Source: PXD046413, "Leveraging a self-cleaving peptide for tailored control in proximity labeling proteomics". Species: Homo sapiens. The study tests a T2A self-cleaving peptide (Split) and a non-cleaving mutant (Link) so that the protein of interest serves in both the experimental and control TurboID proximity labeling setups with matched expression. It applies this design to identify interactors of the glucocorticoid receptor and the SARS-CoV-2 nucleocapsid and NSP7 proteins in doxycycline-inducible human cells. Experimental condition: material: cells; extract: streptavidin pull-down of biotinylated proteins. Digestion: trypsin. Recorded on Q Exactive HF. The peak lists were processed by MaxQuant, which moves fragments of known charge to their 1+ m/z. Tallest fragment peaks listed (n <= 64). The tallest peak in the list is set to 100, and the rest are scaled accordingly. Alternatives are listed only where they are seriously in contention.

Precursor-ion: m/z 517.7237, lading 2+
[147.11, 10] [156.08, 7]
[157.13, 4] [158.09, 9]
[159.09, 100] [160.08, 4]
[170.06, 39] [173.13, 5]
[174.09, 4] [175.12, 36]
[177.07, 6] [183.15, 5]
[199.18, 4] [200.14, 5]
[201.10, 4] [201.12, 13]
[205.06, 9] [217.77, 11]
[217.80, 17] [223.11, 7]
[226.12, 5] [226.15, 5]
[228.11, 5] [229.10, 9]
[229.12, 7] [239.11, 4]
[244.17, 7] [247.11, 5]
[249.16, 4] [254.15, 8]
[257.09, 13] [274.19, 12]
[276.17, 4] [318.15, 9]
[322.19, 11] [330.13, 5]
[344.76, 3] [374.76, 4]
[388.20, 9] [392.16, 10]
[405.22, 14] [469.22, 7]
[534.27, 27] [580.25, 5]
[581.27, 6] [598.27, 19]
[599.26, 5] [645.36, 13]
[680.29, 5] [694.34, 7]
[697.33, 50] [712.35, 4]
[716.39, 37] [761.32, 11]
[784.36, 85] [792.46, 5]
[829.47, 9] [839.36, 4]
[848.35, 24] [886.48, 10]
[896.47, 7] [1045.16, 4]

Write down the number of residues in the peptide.
7 amino acid residues.

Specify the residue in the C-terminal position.
Arginine, written R.

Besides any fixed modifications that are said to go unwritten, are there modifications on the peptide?
Yes, the following: oxidation on M5.

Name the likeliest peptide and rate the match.
- WSYEM[Oxidation]FR (near certain)

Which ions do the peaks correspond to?
158.09 y1-NH3, 159.09 imm. W, 175.12 y1, 322.19 y2, 405.22 y3-CH4SO, 469.22 y3, 534.27 y4-CH4SO, 580.25 y4-H2O, 598.27 y4, 697.33 y5-CH4SO, 761.32 y5, 784.36 y6-CH4SO, 848.35 y6

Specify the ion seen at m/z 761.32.
The annotation at m/z 761.32 is y5, which stands for the last 5 residues (YEMFR), charge 1+.

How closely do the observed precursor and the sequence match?
Since the calculated m/z is 517.7237, the error works out to +0.1 ppm.

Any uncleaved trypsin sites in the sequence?
None.

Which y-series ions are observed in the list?
y1, y2, y3, y4, y5 and y6.